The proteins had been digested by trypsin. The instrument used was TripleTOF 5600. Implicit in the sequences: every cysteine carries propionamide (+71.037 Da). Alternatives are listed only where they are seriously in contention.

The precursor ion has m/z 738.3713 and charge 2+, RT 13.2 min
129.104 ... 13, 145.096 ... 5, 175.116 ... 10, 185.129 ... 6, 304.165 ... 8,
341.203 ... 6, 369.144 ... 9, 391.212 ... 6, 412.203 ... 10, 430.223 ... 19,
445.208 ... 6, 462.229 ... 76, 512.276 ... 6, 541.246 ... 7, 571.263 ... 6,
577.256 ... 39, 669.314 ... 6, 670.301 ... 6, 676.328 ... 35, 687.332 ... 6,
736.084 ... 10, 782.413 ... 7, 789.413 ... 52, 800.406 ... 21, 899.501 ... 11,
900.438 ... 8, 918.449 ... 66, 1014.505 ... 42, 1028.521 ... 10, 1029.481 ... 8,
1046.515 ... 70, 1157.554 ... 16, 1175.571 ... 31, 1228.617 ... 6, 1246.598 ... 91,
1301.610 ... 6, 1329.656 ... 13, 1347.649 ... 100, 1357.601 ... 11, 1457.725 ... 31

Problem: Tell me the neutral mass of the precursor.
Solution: 1474.728 Da, found by subtracting 1.00728 from the m/z and multiplying the difference by 2.

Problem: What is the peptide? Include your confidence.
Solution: KTAEQELVDASER (confidence 99%)

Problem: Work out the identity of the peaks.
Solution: 175.116: y1 | 304.165: y2 | 430.223: b4 | 445.208: y4-NH3 | 462.229: y4 | 577.256: y5 | 669.314: b6-H2O | 670.301: b6-NH3 | 676.328: y6 | 687.332: b6 | 782.413: b7-H2O | 789.413: y7 | 800.406: b7 | 900.438: y8-H2O | 918.449: y8 | 1014.505: b9 | 1028.521: y9-H2O | 1029.481: y9-NH3 | 1046.515: y9 | 1157.554: y10-H2O | 1175.571: y10 | 1246.598: y11 | 1301.610: b12 | 1347.649: y12

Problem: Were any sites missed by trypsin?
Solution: Count: 1. Location: after K1.

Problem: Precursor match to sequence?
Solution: The error is +1.1 ppm, given a calculated m/z of 738.3705.

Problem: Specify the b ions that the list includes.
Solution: b4, b6, b7, b9 and b12.